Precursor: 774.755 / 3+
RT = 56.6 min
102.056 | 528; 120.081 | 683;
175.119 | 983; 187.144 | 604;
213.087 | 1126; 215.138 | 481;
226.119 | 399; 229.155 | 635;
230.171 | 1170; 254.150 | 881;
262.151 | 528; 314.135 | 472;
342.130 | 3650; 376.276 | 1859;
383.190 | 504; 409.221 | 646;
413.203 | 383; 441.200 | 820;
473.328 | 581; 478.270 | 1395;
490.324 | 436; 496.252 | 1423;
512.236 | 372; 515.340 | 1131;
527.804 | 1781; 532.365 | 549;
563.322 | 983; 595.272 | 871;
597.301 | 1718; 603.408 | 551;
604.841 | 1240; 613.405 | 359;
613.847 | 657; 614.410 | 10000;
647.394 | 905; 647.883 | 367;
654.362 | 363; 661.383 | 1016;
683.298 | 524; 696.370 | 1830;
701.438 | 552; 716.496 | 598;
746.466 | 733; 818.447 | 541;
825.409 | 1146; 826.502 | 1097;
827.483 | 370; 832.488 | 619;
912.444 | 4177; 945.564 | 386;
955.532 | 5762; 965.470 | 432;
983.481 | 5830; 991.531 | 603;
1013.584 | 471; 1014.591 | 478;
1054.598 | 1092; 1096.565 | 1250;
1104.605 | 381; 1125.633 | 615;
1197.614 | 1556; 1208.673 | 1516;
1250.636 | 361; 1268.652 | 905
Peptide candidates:
1. (+229.16)-VSVVPDEVATIASEVTSFSR [0.99]
Mods: a TMT 6/10/11-plex tag on the N-terminus
Explained intensity: 68%
Backbone bonds with an ion: 15 of 19
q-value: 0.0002
Precursor neutral mass: 2321.243 Da
Assignments: y1 175.12; y2 262.15; y3 409.22; y4 496.25; y5 597.30; y6 696.37; y7 825.41; y8 912.44; y9 983.48; y10 1096.57; y11 1197.61; y12 1268.65; b3 515.34; b4 614.41; b7 955.53; b8 1054.60; b9 1125.63; y9-H2O 965.47; y12-H2O 1250.64; b10-H2O 1208.67; internal TI-CO 187.14; internal PD 213.09; internal TI 215.14; internal PDE 342.13; internal VPDE 441.20; internal PDEVA 512.24; imm(E) 102.06; imm(F) 120.08; tag ion 230.17

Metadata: The sample derives from Rattus norvegicus. Conditions of this sample: material: adenohypophysis; multiplexed conditions: negative control and GnRH (gonadorelin) treated. Protein cleavage by trypsin. Tandem mass spectra were obtained on Q Exactive HF by means of HCD fragmentation.